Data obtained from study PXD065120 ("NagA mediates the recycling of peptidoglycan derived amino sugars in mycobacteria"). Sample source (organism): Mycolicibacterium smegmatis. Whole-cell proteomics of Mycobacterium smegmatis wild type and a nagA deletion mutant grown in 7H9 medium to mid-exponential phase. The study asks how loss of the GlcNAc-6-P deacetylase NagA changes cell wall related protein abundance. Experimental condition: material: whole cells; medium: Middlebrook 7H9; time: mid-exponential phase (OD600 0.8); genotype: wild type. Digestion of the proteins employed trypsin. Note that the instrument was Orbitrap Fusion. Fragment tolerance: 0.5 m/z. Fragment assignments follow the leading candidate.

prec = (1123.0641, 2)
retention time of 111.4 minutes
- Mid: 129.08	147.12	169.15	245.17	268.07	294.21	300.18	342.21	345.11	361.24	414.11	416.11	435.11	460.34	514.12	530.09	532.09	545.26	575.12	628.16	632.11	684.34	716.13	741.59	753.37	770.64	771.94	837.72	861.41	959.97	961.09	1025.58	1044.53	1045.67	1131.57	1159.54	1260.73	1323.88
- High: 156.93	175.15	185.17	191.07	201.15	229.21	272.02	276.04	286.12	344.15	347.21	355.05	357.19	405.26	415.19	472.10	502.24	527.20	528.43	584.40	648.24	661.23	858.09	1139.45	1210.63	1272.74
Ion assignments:
276.04 b3
191.07 a2
201.15 b2-H2O
472.10 b5-H2O
347.21 a4
1210.63 y11
648.24 y6
1139.45 y10
357.19 b4-H2O
1025.58 y9
129.08 y1-H2O
147.12 y1
294.21 y2
861.41 y8-NH3
Peptide matches:
#1 AFGVDPSTFIANFTEGLALM(+15.99)K, probability 0.90
PTMs: oxidation on M20 | Backbone bonds with an ion: 7 of 20 | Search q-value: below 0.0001 | Order not shown by the fragments: A1-G3, V4-I10, F13-E15, G16-L19